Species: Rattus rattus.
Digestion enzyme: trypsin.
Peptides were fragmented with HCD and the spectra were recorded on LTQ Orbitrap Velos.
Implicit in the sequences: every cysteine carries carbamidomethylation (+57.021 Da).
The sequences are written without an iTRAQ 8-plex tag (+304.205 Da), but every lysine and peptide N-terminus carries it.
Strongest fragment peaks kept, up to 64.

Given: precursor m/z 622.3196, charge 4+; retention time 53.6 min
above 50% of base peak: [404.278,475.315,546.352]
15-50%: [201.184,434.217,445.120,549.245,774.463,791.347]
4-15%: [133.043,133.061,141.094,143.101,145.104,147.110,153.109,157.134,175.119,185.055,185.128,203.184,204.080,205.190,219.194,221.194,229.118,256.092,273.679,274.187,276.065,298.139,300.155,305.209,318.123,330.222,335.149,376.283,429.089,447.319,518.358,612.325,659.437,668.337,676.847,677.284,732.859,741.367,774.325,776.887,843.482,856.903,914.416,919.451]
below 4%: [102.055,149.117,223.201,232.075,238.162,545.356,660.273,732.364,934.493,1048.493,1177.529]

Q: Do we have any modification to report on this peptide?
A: No, nothing to report.

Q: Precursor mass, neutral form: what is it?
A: Evaluating 4 × (m/z − 1.00728) gives 2485.249 Da.

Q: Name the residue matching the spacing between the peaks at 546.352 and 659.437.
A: The observed gap, 113.085, agrees with the residue mass of leucine or isoleucine (L/I), 113.084.

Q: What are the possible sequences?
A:
1. VAALDCAEEKNQDVCR [99%]

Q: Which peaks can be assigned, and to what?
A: y1+ at 175.119, y2+ at 335.149, y3+ at 434.217, y4+ at 549.245, y6+ at 791.347, y7++ at 612.325, y8++ at 676.847, y9++ at 741.367, y10++ at 776.887, y11++ at 856.903, y12++ at 914.416, b1+ at 404.278, b2+ at 475.315, b3+ at 546.352, b4+ at 659.437, b5+ at 774.463, b6+ at 934.493, y2-NH3+ at 318.123, y5-NH3+ at 660.273, y6-NH3+ at 774.325, y8-NH3++ at 668.337, y9-H2O++ at 732.364, y9-NH3++ at 732.859, a1+ at 376.283, a2+ at 447.319, a3+ at 518.358, internal AL-CO at 157.134, internal AL at 185.128, internal CA-CO at 204.080, internal LD at 229.118, internal CA at 232.075, internal DC at 276.065, internal ALD at 300.155, E immonium at 102.055, C(cam) immonium at 133.043, whole tag at 305.209

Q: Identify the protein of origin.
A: Sulfhydryl oxidase (Qsox2, D3ZP13, Rattus norvegicus), residues 161 to 176.

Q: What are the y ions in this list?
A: y1, y2, y3, y4, y6, y7, y8, y9, y10, y11 and y12.

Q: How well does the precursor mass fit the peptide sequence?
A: Theory gives m/z 622.3201; the error is then -0.9 ppm.